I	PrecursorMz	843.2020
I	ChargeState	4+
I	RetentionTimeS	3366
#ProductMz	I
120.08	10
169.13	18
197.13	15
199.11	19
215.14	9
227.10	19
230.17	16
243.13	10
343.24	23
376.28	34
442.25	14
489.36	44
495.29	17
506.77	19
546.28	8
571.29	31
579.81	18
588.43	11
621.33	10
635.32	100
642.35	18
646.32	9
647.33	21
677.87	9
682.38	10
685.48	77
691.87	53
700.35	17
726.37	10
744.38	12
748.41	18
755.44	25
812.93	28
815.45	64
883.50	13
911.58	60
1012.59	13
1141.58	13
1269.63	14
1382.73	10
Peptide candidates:
#1 (+229.16)-QHFIQEEQILEIDC(+57.02)TMLTPEPVLK(+229.16) (very strong, 99%)
Error: +0.7 ppm | Explained intensity: 79% | Backbone bonds with an ion: 15 of 23 | Precursor neutral mass: 3368.779 Da | Order not shown by the fragments: Q1-H2, I12-T18, P19-E20
Assigned peaks:
376.28: y1 +K(+229.16)
489.36: y2 +L
588.43: y3 +V
685.48: y4 +P
343.24: y4^2+
911.58: y6 +PE
495.29: b2 +(+229.16)-QH
642.35: b3 +F
755.44: b4 +I
883.50: b5 +Q
442.25: b5^2+
506.77: b6^2+ +E
1141.58: b7 +E
571.29: b7^2+
1269.63: b8 +Q
635.32: b8^2+
1382.73: b9 +I
691.87: b9^2+
748.41: b10^2+ +L
812.93: b11^2+ +E
169.13: internal-PV-CO
197.13: internal-PV
199.11: internal-TP
215.14: internal-LT
227.10: internal-PE
243.13: internal-LE
120.08: imm. F
230.17: whole tag

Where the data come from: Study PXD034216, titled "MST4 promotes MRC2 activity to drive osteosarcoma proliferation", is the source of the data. Origin (species): Homo sapiens. Sample details: strain: SaOS-2; material: osteosarcoma cells; tmt mix: MST4 overexpression and empty vector control, three replicates each. Protein cleavage by trypsin. MS/MS on Orbitrap Fusion, fragmentation by HCD.